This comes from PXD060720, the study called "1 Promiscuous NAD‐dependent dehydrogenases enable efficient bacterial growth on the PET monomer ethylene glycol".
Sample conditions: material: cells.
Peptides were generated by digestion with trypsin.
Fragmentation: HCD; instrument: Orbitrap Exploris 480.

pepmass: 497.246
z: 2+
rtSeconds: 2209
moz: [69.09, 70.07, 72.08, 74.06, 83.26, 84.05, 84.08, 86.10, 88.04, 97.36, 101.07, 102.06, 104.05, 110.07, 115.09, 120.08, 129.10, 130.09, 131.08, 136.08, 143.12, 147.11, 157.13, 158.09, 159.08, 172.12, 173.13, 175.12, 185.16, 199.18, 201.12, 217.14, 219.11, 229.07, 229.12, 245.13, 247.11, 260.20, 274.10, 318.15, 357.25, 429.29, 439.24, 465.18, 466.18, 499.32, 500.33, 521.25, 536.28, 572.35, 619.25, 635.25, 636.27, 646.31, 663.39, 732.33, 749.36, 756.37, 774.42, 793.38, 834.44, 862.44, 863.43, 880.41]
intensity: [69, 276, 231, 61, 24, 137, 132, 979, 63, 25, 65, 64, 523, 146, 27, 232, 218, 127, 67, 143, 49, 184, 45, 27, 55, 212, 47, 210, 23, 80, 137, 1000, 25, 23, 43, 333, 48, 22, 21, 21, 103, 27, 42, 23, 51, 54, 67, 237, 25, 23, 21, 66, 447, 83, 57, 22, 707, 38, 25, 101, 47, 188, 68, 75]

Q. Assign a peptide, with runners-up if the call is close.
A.
1. MLIDNTMR, 99%

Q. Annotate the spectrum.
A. y1 = 175.12, y4 = 521.25, y5 = 636.27, y6 = 749.36, y7 = 862.44, b2 = 245.13, y1-NH3 = 158.09, y5-NH3 = 619.25, y6-NH3 = 732.33, a2 = 217.14, internal-ID-CO = 201.12, internal-ID = 229.12, immonium T = 74.06, immonium L/I = 86.10, immonium D = 88.04, immonium M = 104.05

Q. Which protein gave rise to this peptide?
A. Two component, sigma54 specific, transcriptional regulator, Fis family (Pden_2964, A1B6A4), residues 399 to 406.

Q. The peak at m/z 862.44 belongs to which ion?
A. m/z 862.44: y7, the last 7 residues (LIDNTMR), charge 1+.